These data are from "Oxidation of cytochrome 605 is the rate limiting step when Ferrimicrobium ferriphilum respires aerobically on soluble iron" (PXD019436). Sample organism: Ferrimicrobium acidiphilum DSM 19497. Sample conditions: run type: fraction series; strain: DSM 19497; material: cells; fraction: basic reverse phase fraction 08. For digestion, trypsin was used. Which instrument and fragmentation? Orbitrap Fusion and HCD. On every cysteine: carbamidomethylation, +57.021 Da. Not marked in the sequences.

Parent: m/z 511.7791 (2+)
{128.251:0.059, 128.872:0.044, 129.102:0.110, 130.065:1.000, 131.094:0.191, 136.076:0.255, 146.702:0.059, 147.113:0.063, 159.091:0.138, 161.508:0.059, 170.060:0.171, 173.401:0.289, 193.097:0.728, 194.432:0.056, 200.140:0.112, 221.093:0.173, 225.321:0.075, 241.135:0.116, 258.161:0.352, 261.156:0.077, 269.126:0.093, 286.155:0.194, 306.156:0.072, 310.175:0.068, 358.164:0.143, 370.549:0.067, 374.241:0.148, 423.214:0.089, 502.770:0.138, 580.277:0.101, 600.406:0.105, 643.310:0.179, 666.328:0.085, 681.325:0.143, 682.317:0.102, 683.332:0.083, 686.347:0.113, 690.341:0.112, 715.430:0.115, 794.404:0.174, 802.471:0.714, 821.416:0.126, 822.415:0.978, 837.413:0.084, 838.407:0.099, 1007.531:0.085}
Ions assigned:
y1 +K: 147.113
y2 +N: 261.156
y3 +I: 374.241
y5 +LL: 600.406
y6 +D: 715.430
y7 +S: 802.471
b2 +GY: 221.093
y1-H2O: 129.102
a2: 193.097
parent-H2O++: 502.770
immonium Y: 136.076
Rank 1: GYSDLLINK (confidence 0.99)
Modifications: none
Monoisotopic mass: 1021.5444 Da
Precursor mass error: -0.7 ppm
Source protein: Type I restriction enzyme endonuclease subunit (hsdR, A0A0D8FU28)
Protein's organism: Ferrimicrobium acidiphilum
Neutral mass: 1021.544 Da